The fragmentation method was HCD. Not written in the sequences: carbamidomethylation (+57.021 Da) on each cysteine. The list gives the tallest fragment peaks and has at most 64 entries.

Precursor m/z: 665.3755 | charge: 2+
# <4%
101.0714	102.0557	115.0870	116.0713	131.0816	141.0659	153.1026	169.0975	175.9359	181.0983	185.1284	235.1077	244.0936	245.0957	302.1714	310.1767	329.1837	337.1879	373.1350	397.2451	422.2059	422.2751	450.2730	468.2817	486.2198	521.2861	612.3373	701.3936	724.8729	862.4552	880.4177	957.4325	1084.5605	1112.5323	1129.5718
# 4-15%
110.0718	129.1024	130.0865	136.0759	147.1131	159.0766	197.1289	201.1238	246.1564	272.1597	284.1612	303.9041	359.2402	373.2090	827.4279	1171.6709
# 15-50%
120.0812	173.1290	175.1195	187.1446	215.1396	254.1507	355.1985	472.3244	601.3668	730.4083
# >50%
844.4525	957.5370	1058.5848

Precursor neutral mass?
Computed: 1328.736 Da. Method: (m/z − 1.00728) × 2.

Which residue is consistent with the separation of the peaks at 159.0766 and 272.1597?
The two peaks differ by 113.0831; this matches leucine or isoleucine (L/I), residue mass 113.0841.

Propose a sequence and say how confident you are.
#1 ASLTLNEEILAR (99%)

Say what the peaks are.
imm(E) 102.06
a2 131.08
b2-H2O 141.07
b2 159.08
internal SL-CO 173.13
y1 175.12
internal LA 185.13
internal LT-CO 187.14
internal LT-H2O 197.13
internal SL 201.12
internal LT 215.14
internal NE 244.09
y2 246.16
b3-H2O 254.15
b3 272.16
internal SLT-H2O 284.16
internal SLT 302.17
internal TLN 329.18
b4-H2O 355.20
y3 359.24
internal NEE 373.14
b4 373.21
b5-H2O 468.28
y4 472.32
internal LNEE 486.22
y9-NH3^2+ 521.29
y5 601.37
y6 730.41
y7-NH3 827.43
y7 844.45
y8 957.54
y9 1058.58
y10 1171.67

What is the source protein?
Calpain-2 catalytic subunit (CAPN2, P17655), residues 112 to 123.

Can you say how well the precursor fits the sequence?
Since the calculated m/z is 665.3723, the error works out to +4.9 ppm.